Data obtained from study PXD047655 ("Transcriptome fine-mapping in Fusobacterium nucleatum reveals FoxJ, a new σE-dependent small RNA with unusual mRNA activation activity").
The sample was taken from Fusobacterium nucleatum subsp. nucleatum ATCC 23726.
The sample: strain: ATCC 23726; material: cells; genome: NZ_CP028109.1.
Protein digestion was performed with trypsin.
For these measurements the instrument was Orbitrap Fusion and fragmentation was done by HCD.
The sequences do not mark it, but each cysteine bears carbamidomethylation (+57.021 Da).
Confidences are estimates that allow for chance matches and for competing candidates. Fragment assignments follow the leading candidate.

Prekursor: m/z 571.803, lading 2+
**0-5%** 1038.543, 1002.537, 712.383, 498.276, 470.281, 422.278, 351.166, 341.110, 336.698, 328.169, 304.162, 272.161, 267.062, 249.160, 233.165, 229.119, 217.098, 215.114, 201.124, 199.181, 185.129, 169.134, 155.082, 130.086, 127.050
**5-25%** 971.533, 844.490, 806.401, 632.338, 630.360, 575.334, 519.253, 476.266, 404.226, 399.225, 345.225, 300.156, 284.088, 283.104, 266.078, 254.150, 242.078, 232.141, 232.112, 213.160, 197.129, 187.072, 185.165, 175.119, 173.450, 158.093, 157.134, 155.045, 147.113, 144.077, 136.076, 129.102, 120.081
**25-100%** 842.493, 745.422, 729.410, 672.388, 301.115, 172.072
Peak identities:
  175.119 y1+ +R
  232.141 y2+ +G
  345.225 y3+ +L
  476.266 y4+ +M
  575.334 y5+ +V
  672.388 y6+ +P
  336.698 y6++
  729.410 y7+ +G
  842.493 y8+ +I
  971.533 y9+ +E
  172.072 b2+ +NG
  301.115 b3+ +E
  158.093 y1-NH3+
  215.114 y2-NH3+
  712.383 y7-NH3+
  155.045 b2-NH3+
  283.104 b3-H2O+
  284.088 b3-NH3+
  144.077 a2+
  155.082 internal-GP
  169.134 internal-PV-CO
  187.072 internal-GE
  197.129 internal-PV
  254.150 internal-GPV
  300.156 internal-GEI
  328.169 internal-PVM
  498.276 internal-PVMLG
Peptide candidates: {"NGEIGPVMLGR": "99%"}
PTMs: none
Formula: C48H83N15O15S
Cleavages seen: 9 of 10
Protein's organism: Fusobacterium nucleatum
Neutral mass: 1141.591 Da